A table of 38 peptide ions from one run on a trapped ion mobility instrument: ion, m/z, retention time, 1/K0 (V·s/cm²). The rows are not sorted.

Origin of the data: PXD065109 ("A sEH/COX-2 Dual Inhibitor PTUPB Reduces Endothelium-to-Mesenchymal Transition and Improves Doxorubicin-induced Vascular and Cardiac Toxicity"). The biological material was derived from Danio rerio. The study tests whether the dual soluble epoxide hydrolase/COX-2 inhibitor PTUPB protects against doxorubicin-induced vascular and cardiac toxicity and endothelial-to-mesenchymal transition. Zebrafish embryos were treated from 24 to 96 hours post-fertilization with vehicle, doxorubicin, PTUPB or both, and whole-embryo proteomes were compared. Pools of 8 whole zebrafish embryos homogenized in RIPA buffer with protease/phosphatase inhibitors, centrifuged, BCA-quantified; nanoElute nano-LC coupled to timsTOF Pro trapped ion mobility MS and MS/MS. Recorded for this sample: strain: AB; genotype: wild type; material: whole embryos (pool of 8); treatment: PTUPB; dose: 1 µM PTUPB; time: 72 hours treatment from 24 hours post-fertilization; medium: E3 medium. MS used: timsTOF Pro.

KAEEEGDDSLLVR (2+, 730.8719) RT 27.9 min; 1/K0 = 0.976
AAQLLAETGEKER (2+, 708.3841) RT 25.4 min; 1/K0 = 0.987
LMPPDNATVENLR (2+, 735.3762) RT 53.9 min; 1/K0 = 0.953
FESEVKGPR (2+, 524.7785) RT 21.3 min; 1/K0 = 0.833
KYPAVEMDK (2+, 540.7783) RT 24.3 min; 1/K0 = 0.842
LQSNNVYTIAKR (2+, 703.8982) RT 26.9 min; 1/K0 = 0.966
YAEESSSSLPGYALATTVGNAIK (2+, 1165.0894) RT 66.6 min; 1/K0 = 1.218
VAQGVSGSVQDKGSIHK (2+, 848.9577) RT 20.6 min; 1/K0 = 1.093
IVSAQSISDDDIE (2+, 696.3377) RT 37.3 min; 1/K0 = 0.926
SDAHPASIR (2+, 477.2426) RT 17.2 min; 1/K0 = 0.779
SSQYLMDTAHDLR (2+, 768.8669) RT 63.6 min; 1/K0 = 1.053
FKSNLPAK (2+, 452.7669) RT 21.3 min; 1/K0 = 0.767
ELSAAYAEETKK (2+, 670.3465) RT 23.5 min; 1/K0 = 0.952
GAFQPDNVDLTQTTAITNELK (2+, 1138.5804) RT 60.2 min; 1/K0 = 1.222
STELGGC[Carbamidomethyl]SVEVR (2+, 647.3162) RT 28.1 min; 1/K0 = 0.917
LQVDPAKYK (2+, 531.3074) RT 26.1 min; 1/K0 = 0.863
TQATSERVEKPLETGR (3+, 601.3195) RT 22.2 min; 1/K0 = 0.843
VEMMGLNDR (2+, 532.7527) RT 54.7 min; 1/K0 = 0.845
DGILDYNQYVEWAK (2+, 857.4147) RT 64.1 min; 1/K0 = 1.053
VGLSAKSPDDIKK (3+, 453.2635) RT 23.3 min; 1/K0 = 0.738
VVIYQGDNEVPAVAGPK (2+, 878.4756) RT 53.2 min; 1/K0 = 1.052
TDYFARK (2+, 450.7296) RT 60.4 min; 1/K0 = 0.767
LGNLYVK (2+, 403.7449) RT 28.9 min; 1/K0 = 0.737
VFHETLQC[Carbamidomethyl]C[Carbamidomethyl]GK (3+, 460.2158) RT 24.1 min; 1/K0 = 0.734
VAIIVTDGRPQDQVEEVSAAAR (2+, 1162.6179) RT 64.4 min; 1/K0 = 1.273
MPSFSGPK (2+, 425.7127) RT 28.8 min; 1/K0 = 0.736
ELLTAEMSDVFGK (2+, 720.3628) RT 67.4 min; 1/K0 = 0.959
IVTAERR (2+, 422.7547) RT 15.7 min; 1/K0 = 0.756
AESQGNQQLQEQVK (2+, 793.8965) RT 21.9 min; 1/K0 = 0.985
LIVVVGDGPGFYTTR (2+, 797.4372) RT 67.0 min; 1/K0 = 1.020
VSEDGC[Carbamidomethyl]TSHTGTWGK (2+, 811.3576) RT 21.4 min; 1/K0 = 1.030
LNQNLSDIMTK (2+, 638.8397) RT 55.4 min; 1/K0 = 0.913
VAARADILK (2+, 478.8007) RT 24.9 min; 1/K0 = 0.848
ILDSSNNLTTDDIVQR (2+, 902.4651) RT 52.8 min; 1/K0 = 1.053
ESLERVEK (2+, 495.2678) RT 19.4 min; 1/K0 = 0.823
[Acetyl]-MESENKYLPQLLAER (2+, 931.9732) RT 66.5 min; 1/K0 = 1.112
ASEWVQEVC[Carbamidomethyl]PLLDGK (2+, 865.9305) RT 66.5 min; 1/K0 = 1.064
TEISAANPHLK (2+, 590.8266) RT 24.4 min; 1/K0 = 0.931